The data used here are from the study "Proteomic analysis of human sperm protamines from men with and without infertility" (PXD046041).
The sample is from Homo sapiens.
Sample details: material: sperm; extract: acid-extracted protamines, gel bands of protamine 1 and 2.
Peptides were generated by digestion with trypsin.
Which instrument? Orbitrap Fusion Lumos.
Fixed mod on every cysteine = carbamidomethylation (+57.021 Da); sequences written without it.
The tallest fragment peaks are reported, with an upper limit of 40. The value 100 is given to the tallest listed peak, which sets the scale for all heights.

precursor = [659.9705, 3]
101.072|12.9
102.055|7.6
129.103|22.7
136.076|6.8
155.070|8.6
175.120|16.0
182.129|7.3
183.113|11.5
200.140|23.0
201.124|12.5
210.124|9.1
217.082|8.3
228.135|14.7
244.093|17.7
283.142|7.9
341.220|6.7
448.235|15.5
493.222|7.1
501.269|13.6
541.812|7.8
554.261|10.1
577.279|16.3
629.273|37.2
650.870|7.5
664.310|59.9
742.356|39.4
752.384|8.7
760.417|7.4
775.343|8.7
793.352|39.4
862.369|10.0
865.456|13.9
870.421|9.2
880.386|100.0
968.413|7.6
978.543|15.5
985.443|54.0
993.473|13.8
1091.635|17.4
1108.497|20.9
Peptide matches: {"KPCNELQDLSESECLR": "99%"}
Modified residues: only the fixed ones
Molecular formula: C79H132N24O31S2
Share of listed intensity explained: 72%
Cleavages seen: 10 of 15
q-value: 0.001
Source protein: FMR1 neighbor protein (FMR1NB, Q8N0W7)
Residues: 143-158
Neutral mass: 1976.890 Da
Cleavage: one end was not made by the enzyme
Order taken from the database: K1-E5, C14-L15
Peak annotations:
y7 880.386
y5 664.310
b8 985.443
b6 742.356
y6 793.352
b5 629.273
y9 1108.497
int NE 244.093
y4 577.279
y1 175.120
y3 448.235
y8 993.473
immonium Q 101.072
int LS 201.124
int LS-H2O 183.113
y7-H2O 862.369
b7 870.421
y6-H2O 775.343
int SE 217.082
b8-NH3 968.413
immonium E 102.055
b8²⁺ 493.222